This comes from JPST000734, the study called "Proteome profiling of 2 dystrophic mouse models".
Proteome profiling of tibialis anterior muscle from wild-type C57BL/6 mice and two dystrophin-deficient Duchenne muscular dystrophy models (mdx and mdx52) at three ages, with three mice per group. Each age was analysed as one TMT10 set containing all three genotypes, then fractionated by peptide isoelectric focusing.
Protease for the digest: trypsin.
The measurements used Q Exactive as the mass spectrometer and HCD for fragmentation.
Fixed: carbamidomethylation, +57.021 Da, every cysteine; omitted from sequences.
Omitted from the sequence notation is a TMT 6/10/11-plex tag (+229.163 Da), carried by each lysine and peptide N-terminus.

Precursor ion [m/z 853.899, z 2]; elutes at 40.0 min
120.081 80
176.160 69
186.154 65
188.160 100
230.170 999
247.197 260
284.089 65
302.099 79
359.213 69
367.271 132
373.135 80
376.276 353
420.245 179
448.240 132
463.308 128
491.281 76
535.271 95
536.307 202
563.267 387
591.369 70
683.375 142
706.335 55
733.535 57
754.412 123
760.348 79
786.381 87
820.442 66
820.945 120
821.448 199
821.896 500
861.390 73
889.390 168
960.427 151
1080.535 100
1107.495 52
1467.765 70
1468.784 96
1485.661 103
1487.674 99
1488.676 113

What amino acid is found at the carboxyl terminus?
Lysine (K)

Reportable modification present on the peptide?
Yes: dioxidation on W1 and oxidation on M3.

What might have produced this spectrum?
W[+31.9898]DM[+15.9949]NEAFCK (prob. 90%)

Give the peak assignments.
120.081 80 immonium F
176.160 69 ?
186.154 65 ?
188.160 100 ?
230.170 999 intact tag
247.197 260 ?
284.089 65 ?
302.099 79 ?
359.213 69 ?
367.271 132 ?
373.135 80 ?
376.276 353 y1
420.245 179 a1
448.240 132 b1
463.308 128 ?
491.281 76 ?
535.271 95 a2
536.307 202 y2
563.267 387 b2
591.369 70 ?
683.375 142 y3
706.335 55 ?
733.535 57 ?
754.412 123 y4
760.348 79 b4-CH4SO
786.381 87 ?
820.442 66 ?
820.945 120 ?
821.448 199 ?
821.896 500 p-CH4SO^2
861.390 73 ?
889.390 168 b5-CH4SO
960.427 151 b6-CH4SO
1080.535 100 y7-CH4SO
1107.495 52 b7-CH4SO
1467.765 70 ?
1468.784 96 ?
1485.661 103 ?
1487.674 99 ?
1488.676 113 ?

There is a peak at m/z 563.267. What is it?
The peak at m/z 563.267 is b2: the first 2 residues (WD), charge 1+.